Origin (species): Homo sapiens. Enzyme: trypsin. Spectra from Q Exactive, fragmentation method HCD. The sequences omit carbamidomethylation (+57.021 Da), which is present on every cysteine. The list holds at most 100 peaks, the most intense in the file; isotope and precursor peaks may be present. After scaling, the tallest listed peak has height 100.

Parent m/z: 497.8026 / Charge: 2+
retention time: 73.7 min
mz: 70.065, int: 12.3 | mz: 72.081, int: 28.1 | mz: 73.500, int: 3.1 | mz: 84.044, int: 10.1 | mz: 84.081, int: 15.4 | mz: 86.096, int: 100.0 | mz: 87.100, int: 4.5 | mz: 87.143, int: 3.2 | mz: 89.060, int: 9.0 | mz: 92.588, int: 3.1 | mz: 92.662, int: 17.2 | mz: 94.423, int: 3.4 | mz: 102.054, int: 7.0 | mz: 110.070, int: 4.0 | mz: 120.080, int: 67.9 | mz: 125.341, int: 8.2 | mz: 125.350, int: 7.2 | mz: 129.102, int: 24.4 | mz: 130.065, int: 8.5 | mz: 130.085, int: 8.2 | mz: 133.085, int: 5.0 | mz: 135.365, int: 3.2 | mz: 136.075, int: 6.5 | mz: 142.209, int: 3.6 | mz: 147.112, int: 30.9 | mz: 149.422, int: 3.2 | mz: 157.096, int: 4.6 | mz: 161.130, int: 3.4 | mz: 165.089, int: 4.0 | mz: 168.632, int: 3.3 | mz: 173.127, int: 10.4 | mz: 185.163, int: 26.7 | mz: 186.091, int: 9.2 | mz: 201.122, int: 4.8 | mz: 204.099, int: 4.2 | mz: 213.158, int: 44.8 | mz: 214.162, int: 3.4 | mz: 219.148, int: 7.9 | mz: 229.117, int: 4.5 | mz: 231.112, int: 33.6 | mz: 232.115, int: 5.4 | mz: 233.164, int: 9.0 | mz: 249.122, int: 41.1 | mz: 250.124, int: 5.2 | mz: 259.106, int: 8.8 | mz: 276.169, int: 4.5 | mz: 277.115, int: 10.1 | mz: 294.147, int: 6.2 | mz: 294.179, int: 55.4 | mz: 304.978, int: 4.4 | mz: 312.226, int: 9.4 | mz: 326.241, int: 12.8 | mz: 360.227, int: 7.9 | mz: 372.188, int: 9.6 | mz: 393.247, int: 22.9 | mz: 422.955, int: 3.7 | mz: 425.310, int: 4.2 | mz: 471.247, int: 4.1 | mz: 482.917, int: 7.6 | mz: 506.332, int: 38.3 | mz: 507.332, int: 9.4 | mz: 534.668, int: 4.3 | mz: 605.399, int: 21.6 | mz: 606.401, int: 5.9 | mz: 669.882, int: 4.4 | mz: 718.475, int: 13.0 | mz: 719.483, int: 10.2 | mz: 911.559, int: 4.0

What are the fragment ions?
- 147.112: y1
- 294.179: y2
- 393.247: y3
- 506.332: y4
- 605.399: y5
- 718.475: y6
- 277.115: b2
- 129.102: y1-H2O
- 130.085: y1-NH3
- 276.169: y2-H2O
- 259.106: b2-H2O
- 372.188: b3-H2O
- 102.054: a1
- 249.122: a2
- 185.163: int. LV-CO
- 213.158: int. LV
- 312.226: int. VLV
- 326.241: int. LVL
- 360.227: int. FLV
- 425.310: int. LVLV
- 72.081: immonium V
- 84.044: immonium E-H2O
- 84.081: immonium K-NH3
- 86.096: immonium L/I
- 120.080: immonium F
- 87.100: immonium L/I M+1
- 214.162: int. LV M+1
- 250.124: a2 M+1
- 507.332: y4 M+1
- 606.401: y5 M+1
- 719.483: y6 M+1

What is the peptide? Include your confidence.
1. EFLVLVFK, firm, 99%

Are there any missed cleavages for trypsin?
Missed cleavages: none.

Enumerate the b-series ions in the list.
b2.